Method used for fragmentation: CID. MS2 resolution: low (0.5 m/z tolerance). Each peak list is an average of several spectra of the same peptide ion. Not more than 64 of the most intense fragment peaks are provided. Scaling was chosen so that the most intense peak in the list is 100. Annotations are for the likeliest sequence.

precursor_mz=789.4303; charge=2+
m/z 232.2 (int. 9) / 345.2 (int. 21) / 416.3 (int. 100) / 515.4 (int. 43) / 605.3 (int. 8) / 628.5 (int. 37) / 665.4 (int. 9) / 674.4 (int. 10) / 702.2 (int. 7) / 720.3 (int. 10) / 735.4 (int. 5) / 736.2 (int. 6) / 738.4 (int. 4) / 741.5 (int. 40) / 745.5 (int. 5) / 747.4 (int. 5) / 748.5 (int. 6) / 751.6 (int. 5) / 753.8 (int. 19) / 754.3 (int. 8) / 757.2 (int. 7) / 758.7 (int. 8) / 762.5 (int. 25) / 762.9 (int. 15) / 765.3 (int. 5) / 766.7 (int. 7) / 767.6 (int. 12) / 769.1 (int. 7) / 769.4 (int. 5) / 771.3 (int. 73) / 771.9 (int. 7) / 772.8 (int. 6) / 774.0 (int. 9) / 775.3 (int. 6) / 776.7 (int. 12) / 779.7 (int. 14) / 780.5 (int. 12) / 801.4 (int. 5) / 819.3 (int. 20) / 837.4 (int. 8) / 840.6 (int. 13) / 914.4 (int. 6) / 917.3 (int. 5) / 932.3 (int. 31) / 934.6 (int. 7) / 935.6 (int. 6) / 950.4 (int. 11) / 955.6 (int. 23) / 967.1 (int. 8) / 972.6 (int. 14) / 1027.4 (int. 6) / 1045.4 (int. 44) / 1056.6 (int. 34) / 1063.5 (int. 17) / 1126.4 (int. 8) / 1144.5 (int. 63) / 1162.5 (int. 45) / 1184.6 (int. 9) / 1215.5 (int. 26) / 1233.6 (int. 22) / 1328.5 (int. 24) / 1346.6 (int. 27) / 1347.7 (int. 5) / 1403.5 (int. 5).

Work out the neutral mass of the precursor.
1576.846 Da, the result of (m/z minus 1.00728) times 2.

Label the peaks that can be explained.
{"y2": 232.2, "y3": 345.2, "y4": 416.3, "y5": 515.4, "b5-H2O": 605.3, "y6": 628.5, "y12-H2O++": 665.4, "y12++": 674.4, "b6-H2O": 720.3, "b6": 738.4, "y7": 741.5, "b7-H2O": 819.3, "b7": 837.4, "y8": 840.6, "b8": 950.4, "y9": 955.6, "y10": 1056.6, "b9": 1063.5, "b10-H2O": 1144.5, "b10": 1162.5, "y11": 1184.6, "b11": 1233.6, "b12": 1346.6}

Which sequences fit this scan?
ETYQTDVLLVAIGR
Probability correct: 0.99
Close rivals: nothing close

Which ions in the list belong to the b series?
b6, b7, b8, b9, b10, b11 and b12.

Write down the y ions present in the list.
y2, y3, y4, y5, y6, y7, y8, y9, y10, y11 and y12.